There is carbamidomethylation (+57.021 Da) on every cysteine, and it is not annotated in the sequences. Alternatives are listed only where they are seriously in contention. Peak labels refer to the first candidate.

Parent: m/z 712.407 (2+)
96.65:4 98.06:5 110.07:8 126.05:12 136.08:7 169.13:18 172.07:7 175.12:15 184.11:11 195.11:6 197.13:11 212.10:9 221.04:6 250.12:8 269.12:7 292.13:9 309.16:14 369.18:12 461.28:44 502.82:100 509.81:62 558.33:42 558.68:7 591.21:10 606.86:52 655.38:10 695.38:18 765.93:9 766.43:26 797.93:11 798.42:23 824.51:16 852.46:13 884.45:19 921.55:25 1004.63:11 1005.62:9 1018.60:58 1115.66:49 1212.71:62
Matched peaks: [(175.12, "y1"), (824.51, "y8"), (921.55, "y9"), (461.28, "y9^2+"), (1018.60, "y10"), (509.81, "y10^2+"), (1115.66, "y11"), (558.33, "y11^2+"), (1212.71, "y12"), (606.86, "y12^2+"), (212.10, "b2"), (309.16, "b3"), (292.13, "b3-NH3"), (184.11, "a2"), (195.11, "int. PP")]
Possible sequences:
* NPPPPPPLSAPAIR (prob. 99%)
Mods: none | Molecular formula: C66H106N18O17 | Calculated mass: 1422.7983 Da | Explained intensity: 56% | Cleavages seen: 6 of 13 | From protein: Uncharacterized protein (TGME49_313270, S8G2W7) | Species: Toxoplasma gondii | Neutral mass: 1422.799 Da

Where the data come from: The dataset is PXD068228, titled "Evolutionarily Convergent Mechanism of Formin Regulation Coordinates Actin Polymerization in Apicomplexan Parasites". Derived from Toxoplasma gondii ME49. The sample: strain: ME49; extract: in-gel tryptic digest. Proteolytic enzyme: trypsin. Acquisition was done on Orbitrap Eclipse.